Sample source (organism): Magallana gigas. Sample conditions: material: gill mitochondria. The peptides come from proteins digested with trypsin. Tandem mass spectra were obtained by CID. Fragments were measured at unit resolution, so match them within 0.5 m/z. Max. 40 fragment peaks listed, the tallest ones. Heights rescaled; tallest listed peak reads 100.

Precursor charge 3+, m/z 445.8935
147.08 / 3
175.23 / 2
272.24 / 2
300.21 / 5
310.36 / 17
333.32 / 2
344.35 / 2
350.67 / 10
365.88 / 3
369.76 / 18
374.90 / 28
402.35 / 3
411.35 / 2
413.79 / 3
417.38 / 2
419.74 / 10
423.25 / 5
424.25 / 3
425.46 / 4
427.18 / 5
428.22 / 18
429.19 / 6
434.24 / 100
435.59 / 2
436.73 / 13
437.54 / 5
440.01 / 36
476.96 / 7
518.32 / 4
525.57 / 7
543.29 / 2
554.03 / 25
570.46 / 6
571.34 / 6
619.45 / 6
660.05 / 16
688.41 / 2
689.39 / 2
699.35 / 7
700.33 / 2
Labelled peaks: 175.23 = y1+; 310.36 = y5++; 369.76 = y10+++; 374.90 = y6++; 417.38 = y3+; 423.25 = b5-H2O+; 440.01 = precursor-H2O+++; 476.96 = y8++; 518.32 = y4+; 554.03 = y10++; 619.45 = y5+; 699.35 = b7-H2O+
Rank 1: QTGPGFETTNKR, probability 99%
Molecular formula: C56H90N18O20
Theoretical neutral mass: 1334.6579 Da
Precursor error: +0.6 ppm
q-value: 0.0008
Measured neutral mass: 1334.659 Da